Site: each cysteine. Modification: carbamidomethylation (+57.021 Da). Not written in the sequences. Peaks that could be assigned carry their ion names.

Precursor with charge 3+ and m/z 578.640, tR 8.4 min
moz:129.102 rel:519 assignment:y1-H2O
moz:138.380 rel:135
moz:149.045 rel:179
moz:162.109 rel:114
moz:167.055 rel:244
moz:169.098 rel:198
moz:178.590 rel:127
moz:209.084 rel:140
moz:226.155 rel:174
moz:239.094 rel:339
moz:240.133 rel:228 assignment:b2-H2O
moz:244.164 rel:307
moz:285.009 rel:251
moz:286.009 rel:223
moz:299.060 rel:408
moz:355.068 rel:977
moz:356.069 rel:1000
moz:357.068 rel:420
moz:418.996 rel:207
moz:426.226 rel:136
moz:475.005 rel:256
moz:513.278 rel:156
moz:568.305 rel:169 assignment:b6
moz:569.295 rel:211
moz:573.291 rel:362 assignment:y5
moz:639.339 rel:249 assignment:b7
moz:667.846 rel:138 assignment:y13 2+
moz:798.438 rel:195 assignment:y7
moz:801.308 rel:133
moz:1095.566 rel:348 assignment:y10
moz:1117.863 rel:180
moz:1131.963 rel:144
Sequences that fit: {"KEAAPAAPAEPKPAEEK": "90%"}
PTMs: none; Formula: C76H124N20O26; Calculated monoisotopic mass: 1732.8996 Da; Intensity explained: 25%; Source protein: Elongation factor 1-gamma (ASPBRDRAFT_132450, A0A1L9UBW1); Location: 230-246; Species: Aspergillus brasiliensis; Neutral mass: 1732.898 Da

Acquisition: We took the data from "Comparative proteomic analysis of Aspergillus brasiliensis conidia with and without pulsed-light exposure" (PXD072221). Sample from Aspergillus brasiliensis CBS 101740. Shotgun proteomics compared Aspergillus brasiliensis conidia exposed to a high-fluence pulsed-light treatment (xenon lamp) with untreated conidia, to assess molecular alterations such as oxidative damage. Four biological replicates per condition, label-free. Recorded for this sample: strain: CBS 101740; material: conidia; treatment: pulsed light; dose: 1.24 J/cm2. The proteins had been digested by trypsin. Instrument: Q Exactive HF.